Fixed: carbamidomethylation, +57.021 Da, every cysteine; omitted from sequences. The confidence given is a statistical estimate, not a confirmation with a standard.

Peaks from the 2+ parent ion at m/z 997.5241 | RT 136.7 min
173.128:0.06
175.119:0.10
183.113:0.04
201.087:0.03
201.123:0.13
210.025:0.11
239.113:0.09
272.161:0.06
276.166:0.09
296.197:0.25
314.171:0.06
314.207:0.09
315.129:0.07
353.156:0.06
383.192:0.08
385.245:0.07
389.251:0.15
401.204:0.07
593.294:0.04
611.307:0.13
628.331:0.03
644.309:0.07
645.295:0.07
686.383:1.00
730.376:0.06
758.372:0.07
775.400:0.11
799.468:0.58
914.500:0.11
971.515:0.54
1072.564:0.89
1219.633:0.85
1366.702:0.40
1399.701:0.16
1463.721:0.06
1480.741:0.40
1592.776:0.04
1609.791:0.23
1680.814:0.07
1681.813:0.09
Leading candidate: LSLAENFFTGDIPAEITR
Match confidence: low, 45%
Other candidates: LSIAENFFTGDIPAEITR (low, 45%)
Labelled peaks (first sequence):
173.128  a2+
175.119  y1+
183.113  b2-H2O+
201.087  internal-AE
201.123  b2+
272.161  internal-SLA
276.166  y2+
296.197  b3-H2O+
314.171  internal-LAE
314.207  b3+
315.129  internal-AEN
383.192  internal-GDIP
385.245  b4+
389.251  y3+
401.204  internal-SLAE
611.307  b6-NH3+
628.331  b6+
686.383  y6+
758.372  b7-NH3+
775.400  b7+
799.468  y7+
914.500  y8+
971.515  y9+
1072.564  y10+
1219.633  y11+
1366.702  y12+
1463.721  y13-NH3+
1480.741  y13+
1609.791  y14+
1680.814  y15+
1681.813  y15+ 13C

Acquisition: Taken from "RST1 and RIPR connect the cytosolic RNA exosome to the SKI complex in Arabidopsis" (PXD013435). Material from Arabidopsis thaliana was analysed. Flower buds lysed in Tris/NaCl/Triton buffer; anti-GFP (or anti-HA control) magnetic microbead IP on MACS columns; on-bead elution, trypsin digestion; nanoLC-MS/MS on EASY-nLC 1000 with Q Exactive Plus. Sample conditions: strain: Col-0; material: flower buds. Cleaved with trypsin.